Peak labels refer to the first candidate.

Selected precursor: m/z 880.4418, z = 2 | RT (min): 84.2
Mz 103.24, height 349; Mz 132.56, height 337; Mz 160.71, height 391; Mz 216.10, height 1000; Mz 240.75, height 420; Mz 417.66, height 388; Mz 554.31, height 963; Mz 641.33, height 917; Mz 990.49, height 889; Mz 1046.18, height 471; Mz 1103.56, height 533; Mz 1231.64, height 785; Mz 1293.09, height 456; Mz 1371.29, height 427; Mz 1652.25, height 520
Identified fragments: b2 (216.10), y5 (554.31), y6 (641.33), y9 (990.49), y12 (1231.64), y10 (1103.56)
Rank 1: SQANGAGALSYVSPNTSK[+8.0142] - highly likely
Precursor mass error: +3.6 ppm

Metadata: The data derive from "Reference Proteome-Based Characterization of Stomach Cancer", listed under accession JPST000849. Sample origin: Homo sapiens. Gastric cancer cell lysates mixed with a heavy SILAC-labelled reference proteome, digested, peptides fractionated, and fractions analysed by LC-MS/MS on a Q Exactive. The digestion used trypsin. Tandem mass spectra were obtained on Q Exactive by means of HCD fragmentation.